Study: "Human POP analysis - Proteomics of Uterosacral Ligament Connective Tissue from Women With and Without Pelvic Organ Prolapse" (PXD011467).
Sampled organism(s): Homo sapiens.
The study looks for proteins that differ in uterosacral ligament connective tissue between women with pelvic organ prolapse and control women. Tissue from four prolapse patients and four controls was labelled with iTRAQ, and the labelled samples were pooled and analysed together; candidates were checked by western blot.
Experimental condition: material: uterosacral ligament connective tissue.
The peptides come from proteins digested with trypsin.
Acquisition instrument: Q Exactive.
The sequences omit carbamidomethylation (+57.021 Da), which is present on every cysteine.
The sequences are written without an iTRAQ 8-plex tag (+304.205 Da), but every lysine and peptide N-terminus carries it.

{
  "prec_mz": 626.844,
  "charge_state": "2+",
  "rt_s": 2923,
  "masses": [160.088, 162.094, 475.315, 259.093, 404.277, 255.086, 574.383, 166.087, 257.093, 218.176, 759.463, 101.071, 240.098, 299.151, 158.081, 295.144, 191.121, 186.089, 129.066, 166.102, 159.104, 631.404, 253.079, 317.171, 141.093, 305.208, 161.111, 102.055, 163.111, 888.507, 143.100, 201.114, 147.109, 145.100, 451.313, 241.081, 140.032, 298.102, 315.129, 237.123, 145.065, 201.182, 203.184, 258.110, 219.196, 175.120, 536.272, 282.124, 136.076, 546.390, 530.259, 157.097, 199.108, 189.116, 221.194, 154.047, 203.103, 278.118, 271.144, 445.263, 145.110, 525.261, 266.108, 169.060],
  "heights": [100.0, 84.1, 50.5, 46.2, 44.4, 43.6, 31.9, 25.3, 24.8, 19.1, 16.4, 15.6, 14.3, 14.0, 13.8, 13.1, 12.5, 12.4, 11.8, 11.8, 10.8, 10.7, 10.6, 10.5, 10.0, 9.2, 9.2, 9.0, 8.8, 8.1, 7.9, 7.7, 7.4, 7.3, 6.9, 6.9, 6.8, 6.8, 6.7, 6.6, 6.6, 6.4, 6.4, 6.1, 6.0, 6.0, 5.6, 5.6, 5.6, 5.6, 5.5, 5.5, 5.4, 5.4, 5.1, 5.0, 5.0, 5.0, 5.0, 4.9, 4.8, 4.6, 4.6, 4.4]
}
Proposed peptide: VAVGQEQAF (prob. 99%)
Backbone bonds with an ion: 8 of 8
Protein match: Filamin-C (FLNC, Q14315)
Protein positions: 978-986
Species: Homo sapiens
Neutral mass: 1251.673 Da
Cleavage: one end was not made by the enzyme
Order taken from the database: none
Peak identities: 101.071 imm. Q; 102.055 imm. E; 166.087 y1; 237.123 y2; 315.129 int(GQE); 404.277 b1; 475.315 b2; 546.390 a3; 574.383 b3; 631.404 b4; 759.463 b5; 888.507 b6